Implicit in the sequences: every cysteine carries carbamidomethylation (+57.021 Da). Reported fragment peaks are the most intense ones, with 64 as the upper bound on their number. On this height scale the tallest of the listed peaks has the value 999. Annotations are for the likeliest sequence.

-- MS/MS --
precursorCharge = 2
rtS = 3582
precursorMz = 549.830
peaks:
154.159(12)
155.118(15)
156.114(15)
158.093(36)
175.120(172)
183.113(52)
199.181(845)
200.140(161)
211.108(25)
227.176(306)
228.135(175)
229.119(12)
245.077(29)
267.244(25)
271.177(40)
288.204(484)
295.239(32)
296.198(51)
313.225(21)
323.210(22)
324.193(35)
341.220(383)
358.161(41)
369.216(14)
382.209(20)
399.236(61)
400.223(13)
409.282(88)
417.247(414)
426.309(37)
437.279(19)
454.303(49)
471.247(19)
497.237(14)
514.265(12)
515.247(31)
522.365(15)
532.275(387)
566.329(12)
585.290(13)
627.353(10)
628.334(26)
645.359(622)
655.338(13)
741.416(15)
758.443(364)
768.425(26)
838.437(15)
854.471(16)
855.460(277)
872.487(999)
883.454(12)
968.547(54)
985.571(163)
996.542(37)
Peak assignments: y7 = 872.487; a2 = 199.181; y5 = 645.359; y2 = 288.204; y3 = 417.247; y4 = 532.275; b3 = 341.220; y6 = 758.443; b2 = 227.176; y7-NH3 = 855.460; internal LN = 228.135; y1 = 175.120; y8 = 985.571; internal LN-CO = 200.140; y3-H2O = 399.236; y8-NH3 = 968.547; b4 = 454.303; internal LDE = 358.161; y2-NH3 = 271.177; a4 = 426.309; y1-NH3 = 158.093; b3-NH3 = 324.193; y4-NH3 = 515.247; internal DE = 245.077; y5-NH3 = 628.334; b3-H2O = 323.210; a3 = 313.225; b4-NH3 = 437.279; internal LLDE = 471.247; y7-H2O = 854.471; y6-NH3 = 741.416; y3-NH3 = 400.223; y4-H2O = 514.265; internal LD = 229.119; y5-H2O = 627.353
Potential peptides: {"ILNLLDELR": "99%"}
Calculated monoisotopic mass: 1097.6445 Da | Intensity explained: 93% | Bonds covered: 8 of 8 | Neutral mass: 1097.645 Da

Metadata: The sample is from Homo sapiens. Fragmentation | HCD.